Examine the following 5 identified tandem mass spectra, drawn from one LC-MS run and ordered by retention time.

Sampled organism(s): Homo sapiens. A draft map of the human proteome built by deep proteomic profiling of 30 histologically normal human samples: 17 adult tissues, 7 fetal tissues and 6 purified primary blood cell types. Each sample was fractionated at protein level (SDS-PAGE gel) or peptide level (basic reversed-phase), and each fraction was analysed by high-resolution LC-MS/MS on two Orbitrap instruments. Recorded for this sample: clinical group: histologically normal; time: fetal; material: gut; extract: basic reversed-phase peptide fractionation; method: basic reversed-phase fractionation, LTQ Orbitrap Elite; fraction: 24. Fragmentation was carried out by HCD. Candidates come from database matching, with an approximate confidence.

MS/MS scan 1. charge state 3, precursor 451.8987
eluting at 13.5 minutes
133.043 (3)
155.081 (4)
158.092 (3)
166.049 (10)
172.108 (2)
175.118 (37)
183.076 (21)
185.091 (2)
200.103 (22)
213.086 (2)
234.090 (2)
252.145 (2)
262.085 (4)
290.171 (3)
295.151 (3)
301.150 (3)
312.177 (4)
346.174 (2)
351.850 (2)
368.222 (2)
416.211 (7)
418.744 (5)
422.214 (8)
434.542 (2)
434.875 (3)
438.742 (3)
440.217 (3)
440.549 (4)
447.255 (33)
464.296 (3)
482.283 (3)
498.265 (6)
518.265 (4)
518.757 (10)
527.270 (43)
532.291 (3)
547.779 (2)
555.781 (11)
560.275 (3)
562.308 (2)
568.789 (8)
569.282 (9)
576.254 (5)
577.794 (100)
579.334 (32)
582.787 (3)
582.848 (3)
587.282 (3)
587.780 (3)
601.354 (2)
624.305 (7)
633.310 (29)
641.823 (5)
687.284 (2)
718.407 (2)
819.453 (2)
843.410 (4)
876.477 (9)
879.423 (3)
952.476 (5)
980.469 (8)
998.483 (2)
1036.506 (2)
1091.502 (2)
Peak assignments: 175.118 = y1; 312.177 = y2; 482.283 = y4; 579.334 = y5; 290.171 = y5^2+; 368.222 = y6^2+; 418.744 = y7^2+; 447.255 = y8^2+; 527.270 = y9^2+; 351.850 = y9^3+; 577.794 = y10^2+; 641.823 = y11^2+; 200.103 = b2; 301.150 = b3; 158.092 = y1-17; 295.151 = y2-17; 562.308 = y5-17; 718.407 = y6-17; 819.453 = y7-17; 876.477 = y8-17; 438.742 = y8-17^2+; 1036.506 = y9-17; 518.265 = y9-18^2+; 518.757 = y9-17^2+; 568.789 = y10-18^2+; 569.282 = y10-17^2+; 633.310 = y11-17^2+; 183.076 = b2-17; 172.108 = a2; 155.081 = internal-PG; 234.090 = internal-TC[Carbamidomethyl]-28; 262.085 = internal-TC[Carbamidomethyl]; 133.043 = immonium C(cam)
Call: AQTC[Carbamidomethyl]GTRPGLHR
Conf.: 0.99
Other contenders: none

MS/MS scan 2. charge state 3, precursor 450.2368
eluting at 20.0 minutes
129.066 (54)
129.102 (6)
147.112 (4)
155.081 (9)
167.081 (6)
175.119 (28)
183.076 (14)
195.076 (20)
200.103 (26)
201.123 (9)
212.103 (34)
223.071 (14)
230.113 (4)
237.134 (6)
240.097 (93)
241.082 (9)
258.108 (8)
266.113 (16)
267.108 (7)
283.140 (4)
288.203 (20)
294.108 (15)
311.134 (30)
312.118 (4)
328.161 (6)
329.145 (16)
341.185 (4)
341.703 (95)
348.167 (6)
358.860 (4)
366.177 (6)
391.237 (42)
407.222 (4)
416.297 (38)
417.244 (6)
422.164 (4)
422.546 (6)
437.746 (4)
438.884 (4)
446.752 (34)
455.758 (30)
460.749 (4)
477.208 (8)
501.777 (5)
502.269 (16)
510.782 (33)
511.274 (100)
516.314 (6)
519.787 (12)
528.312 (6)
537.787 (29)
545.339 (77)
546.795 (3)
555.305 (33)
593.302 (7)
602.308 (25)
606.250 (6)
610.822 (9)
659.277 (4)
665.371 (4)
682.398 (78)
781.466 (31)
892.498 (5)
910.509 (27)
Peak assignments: 175.119 = y1; 288.203 = y2; 416.297 = y3; 545.339 = y4; 682.398 = y5; 341.703 = y5^2+; 781.466 = y6; 391.237 = y6^2+; 910.509 = y7; 455.758 = y7^2+; 519.787 = y8^2+; 555.305 = y9^2+; 240.097 = b2; 311.134 = b3; 528.312 = y4-17; 665.371 = y5-17; 892.498 = y7-18; 446.752 = y7-18^2+; 510.782 = y8-18^2+; 511.274 = y8-17^2+; 546.795 = y9-17^2+; 610.822 = y10-17^2+; 223.071 = b2-17; 294.108 = b3-17; 422.164 = b4-17; 212.103 = a2; 283.140 = a3; 200.103 = internal-QA; 230.113 = internal-QE-28; 237.134 = internal-VH; 258.108 = internal-QE; 267.108 = internal-HE; 328.161 = internal-QAQ; 329.145 = internal-AQE; 348.167 = internal-EVH-18; 366.177 = internal-EVH
Call: [Gln->pyro-Glu]-QQAQEVHEKLR
Conf.: 0.99
Other contenders: none

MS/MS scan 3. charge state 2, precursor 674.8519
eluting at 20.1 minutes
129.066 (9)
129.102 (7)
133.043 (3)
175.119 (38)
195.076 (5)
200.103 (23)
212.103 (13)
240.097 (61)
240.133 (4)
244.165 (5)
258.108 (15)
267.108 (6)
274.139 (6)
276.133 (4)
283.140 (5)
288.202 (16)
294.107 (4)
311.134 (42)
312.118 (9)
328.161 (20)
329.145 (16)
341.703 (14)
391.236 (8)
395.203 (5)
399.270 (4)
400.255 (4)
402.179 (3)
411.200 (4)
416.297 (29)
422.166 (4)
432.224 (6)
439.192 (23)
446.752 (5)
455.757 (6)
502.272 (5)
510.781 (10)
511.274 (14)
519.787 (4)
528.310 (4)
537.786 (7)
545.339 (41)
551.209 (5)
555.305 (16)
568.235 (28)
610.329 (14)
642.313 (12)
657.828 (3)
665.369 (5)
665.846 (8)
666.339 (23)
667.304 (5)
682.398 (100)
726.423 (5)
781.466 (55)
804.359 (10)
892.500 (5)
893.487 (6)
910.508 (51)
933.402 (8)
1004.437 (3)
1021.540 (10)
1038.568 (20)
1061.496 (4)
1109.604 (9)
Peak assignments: 175.119 = y1; 288.202 = y2; 416.297 = y3; 545.339 = y4; 682.398 = y5; 341.703 = y5^2+; 781.466 = y6; 391.236 = y6^2+; 910.508 = y7; 455.757 = y7^2+; 1038.568 = y8; 519.787 = y8^2+; 1109.604 = y9; 555.305 = y9^2+; 240.097 = b2; 311.134 = b3; 439.192 = b4; 568.235 = b5; 667.304 = b6; 804.359 = b7; 933.402 = b8; 1061.496 = b9; 399.270 = y3-17; 528.310 = y4-17; 665.369 = y5-17; 892.500 = y7-18; 893.487 = y7-17; 446.752 = y7-18^2+; 1021.540 = y8-17; 510.781 = y8-18^2+; 511.274 = y8-17^2+; 610.329 = y10-18^2+; 294.107 = b3-17; 422.166 = b4-17; 551.209 = b5-17; 212.103 = a2; 283.140 = a3; 411.200 = a4; 665.846 = precursor-18^2+; 666.339 = precursor-17^2+; 200.103 = internal-QA; 258.108 = internal-QE; 267.108 = internal-HE; 328.161 = internal-QAQ; 329.145 = internal-AQE; 395.203 = internal-HEK
Call: [Gln->pyro-Glu]-QQAQEVHEKLR
Conf.: 0.99
Other contenders: none

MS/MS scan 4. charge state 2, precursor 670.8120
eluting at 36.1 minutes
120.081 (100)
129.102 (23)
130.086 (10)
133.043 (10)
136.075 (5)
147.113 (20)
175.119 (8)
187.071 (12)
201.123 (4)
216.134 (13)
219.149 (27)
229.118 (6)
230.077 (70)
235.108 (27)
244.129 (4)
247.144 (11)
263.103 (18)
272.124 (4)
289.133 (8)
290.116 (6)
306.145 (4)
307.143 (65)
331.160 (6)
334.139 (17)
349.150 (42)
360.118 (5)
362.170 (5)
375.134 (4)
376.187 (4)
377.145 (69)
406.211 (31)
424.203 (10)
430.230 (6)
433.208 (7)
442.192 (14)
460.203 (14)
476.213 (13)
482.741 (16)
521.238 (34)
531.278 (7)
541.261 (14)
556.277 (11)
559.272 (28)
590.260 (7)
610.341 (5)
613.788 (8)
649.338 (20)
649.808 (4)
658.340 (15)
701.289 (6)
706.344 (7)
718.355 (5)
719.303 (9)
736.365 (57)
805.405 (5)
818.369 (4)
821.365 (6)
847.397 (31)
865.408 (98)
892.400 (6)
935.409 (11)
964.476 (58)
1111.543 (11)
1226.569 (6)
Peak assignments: 147.113 = y1; 307.143 = y2; 406.211 = y3; 521.238 = y4; 649.338 = y5; 736.365 = y6; 865.408 = y7; 433.208 = y7^2+; 964.476 = y8; 482.741 = y8^2+; 1111.543 = y9; 556.277 = y9^2+; 1226.569 = y10; 613.788 = y10^2+; 230.077 = b2; 377.145 = b3; 476.213 = b4; 935.409 = b8; 129.102 = y1-18; 130.086 = y1-17; 289.133 = y2-18; 290.116 = y2-17; 718.355 = y6-18; 847.397 = y7-18; 424.203 = y7-18^2+; 349.150 = a3; 201.123 = internal-VE-28; 216.134 = internal-SK; 219.149 = internal-FV-28; 229.118 = internal-VE; 235.108 = internal-DF-28; 244.129 = internal-KD; 247.144 = internal-FV; 263.103 = internal-DF; 331.160 = internal-SKD; 362.170 = internal-DFV; 375.134 = internal-DVC[Carbamidomethyl]; 376.187 = internal-FVE; 430.230 = internal-SKDV; 460.203 = internal-ESKD; 120.081 = immonium F; 133.043 = immonium C(cam)
Call: [Carbamyl]-ADFVESKDVC[Carbamidomethyl]K
Conf.: 0.99
Other contenders: none

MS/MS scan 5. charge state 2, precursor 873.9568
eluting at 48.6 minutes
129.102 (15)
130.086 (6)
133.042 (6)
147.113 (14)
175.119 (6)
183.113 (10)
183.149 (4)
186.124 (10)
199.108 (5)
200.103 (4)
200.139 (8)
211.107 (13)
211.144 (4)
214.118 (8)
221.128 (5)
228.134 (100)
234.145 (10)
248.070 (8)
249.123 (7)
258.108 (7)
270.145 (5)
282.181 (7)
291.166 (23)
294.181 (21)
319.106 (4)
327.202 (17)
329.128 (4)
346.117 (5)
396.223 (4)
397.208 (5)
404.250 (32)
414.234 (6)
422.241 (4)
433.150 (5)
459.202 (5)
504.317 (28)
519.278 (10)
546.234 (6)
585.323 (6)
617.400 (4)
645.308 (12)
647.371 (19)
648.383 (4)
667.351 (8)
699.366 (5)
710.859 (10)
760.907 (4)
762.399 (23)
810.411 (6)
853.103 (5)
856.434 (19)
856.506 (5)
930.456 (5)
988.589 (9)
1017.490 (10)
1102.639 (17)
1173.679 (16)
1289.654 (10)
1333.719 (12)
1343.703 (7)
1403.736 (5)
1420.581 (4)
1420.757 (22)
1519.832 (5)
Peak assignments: 147.113 = y1; 234.145 = y2; 291.166 = y3; 404.250 = y4; 519.278 = y5; 647.371 = y6; 762.399 = y7; 710.859 = y13^2+; 228.134 = b2; 327.202 = b3; 414.234 = b4; 645.308 = b6; 129.102 = y1-18; 130.086 = y1-17; 211.107 = b2-17; 396.223 = b4-18; 397.208 = b4-17; 200.139 = a2; 186.124 = internal-NV-28; 214.118 = internal-NV; 248.070 = internal-SC[Carbamidomethyl]; 319.106 = internal-SC[Carbamidomethyl]A; 346.117 = internal-C[Carbamidomethyl]AN; 433.150 = internal-SC[Carbamidomethyl]AN; 459.202 = internal-C[Carbamidomethyl]ANL; 133.042 = immonium C(cam)
Call: LNVSC[Carbamidomethyl]ANLLDKDIGSK
Conf.: 0.99
Other contenders: none